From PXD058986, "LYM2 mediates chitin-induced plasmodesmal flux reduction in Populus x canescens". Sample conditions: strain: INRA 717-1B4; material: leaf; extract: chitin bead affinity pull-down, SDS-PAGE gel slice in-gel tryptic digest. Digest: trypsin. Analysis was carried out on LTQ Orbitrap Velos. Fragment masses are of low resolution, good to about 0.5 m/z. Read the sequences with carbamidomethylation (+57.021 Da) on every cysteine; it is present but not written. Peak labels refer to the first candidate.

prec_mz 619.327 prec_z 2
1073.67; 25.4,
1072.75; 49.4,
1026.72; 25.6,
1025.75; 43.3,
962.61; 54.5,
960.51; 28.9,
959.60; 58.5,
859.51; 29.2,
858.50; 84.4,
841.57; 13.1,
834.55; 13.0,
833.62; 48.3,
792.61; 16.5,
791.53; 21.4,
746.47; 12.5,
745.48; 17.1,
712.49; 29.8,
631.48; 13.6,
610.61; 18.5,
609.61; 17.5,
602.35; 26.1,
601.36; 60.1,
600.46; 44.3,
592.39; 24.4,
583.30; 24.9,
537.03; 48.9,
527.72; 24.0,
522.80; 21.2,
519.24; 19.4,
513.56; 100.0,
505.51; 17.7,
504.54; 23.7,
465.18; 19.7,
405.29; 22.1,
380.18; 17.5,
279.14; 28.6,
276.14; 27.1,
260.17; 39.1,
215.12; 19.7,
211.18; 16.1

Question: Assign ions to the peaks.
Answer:
279.14,y2
380.18,y3
833.62,y7
962.61,y8
276.14,b2
405.29,b3
631.48,b5
745.48,b6
858.50,b7
959.60,b8
1072.75,b9
841.57,b7-NH3
537.03,b9^2 or y9-H2O^2
610.61,prec-H2O^2
834.55,y7+i
859.51,b7+i
960.51,b8+i
1073.67,b9+i

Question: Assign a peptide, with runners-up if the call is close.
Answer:
1. FKEPENITLF (99%)

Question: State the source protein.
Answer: Uncharacterized protein (D5086_026013, A0ACC4B1K5), residues 199 to 208 (not unique: other genes encoding it, 1).

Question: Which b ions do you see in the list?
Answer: b2, b3, b5, b6, b7, b8 and b9.

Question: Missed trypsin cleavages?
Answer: 1 altogether: after K2.